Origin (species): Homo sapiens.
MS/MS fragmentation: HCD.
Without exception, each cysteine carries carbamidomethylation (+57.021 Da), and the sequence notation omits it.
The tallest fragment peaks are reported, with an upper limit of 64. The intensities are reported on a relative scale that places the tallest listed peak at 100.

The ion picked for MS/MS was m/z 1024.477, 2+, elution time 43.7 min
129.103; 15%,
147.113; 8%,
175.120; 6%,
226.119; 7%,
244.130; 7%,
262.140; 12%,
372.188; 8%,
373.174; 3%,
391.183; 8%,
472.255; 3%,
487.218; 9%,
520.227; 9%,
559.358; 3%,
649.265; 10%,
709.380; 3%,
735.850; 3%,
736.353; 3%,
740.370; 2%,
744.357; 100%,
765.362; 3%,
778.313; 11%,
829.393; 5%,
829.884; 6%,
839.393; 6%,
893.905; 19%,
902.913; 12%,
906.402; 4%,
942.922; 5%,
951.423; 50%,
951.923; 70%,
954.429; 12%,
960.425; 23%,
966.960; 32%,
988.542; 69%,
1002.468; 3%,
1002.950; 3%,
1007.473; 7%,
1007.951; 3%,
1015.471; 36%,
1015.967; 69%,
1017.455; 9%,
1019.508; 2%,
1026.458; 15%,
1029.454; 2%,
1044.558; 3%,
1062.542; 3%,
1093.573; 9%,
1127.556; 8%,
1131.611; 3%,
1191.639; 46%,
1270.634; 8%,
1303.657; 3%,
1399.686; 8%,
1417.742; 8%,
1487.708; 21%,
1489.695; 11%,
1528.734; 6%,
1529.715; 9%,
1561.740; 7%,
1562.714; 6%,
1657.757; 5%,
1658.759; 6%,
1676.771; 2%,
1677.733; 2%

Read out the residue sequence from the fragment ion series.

With a charge of 2+, the precursor at m/z 1024.477 amounts to 2046.939 Da as a neutral molecule.

y series from the C-terminal end, starting value H2O + H+ (19.018):
y1 147.113: +128.095 = K
y2 262.140: +115.027 = D
y3 391.183: +129.043 = E
y4 520.227: +129.044 = E
y5 649.265: +129.038 = E
y6 778.313: +129.048 = E
y7 906.402: +128.089 = K
y ion 1303.657: +397.255 = unidentified residues
y ion 1561.740: +258.083 = perhaps E + E
y ion 1676.771: +115.031 = D
Taking the last y ion from MH+ leaves 371.18 = unidentified residues

b ions, from the N-terminus, starting at a proton (1.007):
b2 244.130: +243.123 = a gap that could be D + K, or R + S
b3 372.188: +128.058 = Q
b4 487.218: +115.030 = D
b ion 1029.454: +542.236 = unidentified residues
b ion 1270.634: +241.180 = a gap that could be K + L/I
b ion 1399.686: +129.052 = E
b ion 1528.734: +129.048 = E
b ion 1657.757: +129.023 = E
Mass difference, last b ion to MH+ minus H2O: 372.18 = unidentified residues

Between the cleavages of b 1029.454 and y 1303.657, by the precursor mass: 284.16 = a gap that could be Q + R
Between the cleavages of b 1029.454 and y 906.402, by the precursor mass: 113.10 = L/I

These singly charged ions give only part of the sequence: {243.123}QD{258.083}{284.16}LKEEEEDK. L is written for L/I.

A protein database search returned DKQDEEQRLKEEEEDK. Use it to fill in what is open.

DK accounts for the 243.123 gap (calc. 243.122).
EE accounts for the 258.083 gap (calc. 258.085).
QR accounts for the 284.16 gap (calc. 284.160).
Its calculated mass is 2046.934 Da, and the precursor gives 2046.939.

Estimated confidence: confident
Marked peaks: y1-H2O (129.103); y1 (147.113); b2-H2O (226.119); b2 (244.130); y2 (262.140); b3 (372.188); y3-H2O (373.174); y3 (391.183); b4 (487.218); y4 (520.227); y5 (649.265); y6 (778.313); b13^2 (829.393); y13-H2O^2 (829.884); b14^2 (893.905); y14^2 (902.913); y7 (906.402); b15-NH3^2 (942.922); b15^2 (951.423); b15^2 iso1 (951.923); y15^2 (966.960); y8-NH3 (1002.468); precursor-H2O^2 (1015.471); precursor-NH3^2 (1015.967); y8 (1019.508); b8 (1029.454); b10 (1270.634); y10 (1303.657); b11 (1399.686); b12 (1528.734); y12 (1561.740); b13 (1657.757); y13-H2O (1658.759); y13 (1676.771)